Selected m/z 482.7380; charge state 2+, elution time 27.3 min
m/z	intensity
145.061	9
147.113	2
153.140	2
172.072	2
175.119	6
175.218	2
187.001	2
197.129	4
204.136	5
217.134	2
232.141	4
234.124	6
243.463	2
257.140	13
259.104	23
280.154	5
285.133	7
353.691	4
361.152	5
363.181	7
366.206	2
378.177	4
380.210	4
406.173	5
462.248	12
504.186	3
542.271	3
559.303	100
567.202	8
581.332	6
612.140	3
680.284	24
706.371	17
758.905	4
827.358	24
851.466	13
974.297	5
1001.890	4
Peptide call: SNGFAFHGK
Match probability: 75%
Not ruled out: none found
Fragment matches: y1 147.11 | int NG 172.07 | y2 204.14 | int FH-CO 257.14 | b3 259.10 | y5++ 280.15 | int FH 285.13 | y6++ 353.69 | a4 378.18 | b4 406.17 | y5-NH3 542.27 | y5 559.30 | y6 706.37

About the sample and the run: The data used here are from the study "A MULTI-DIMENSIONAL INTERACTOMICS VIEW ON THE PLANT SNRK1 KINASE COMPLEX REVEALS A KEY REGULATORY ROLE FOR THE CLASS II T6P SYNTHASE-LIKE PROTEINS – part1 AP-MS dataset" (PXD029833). The sample material stems from Arabidopsis thaliana. The enzyme used for digestion was trypsin.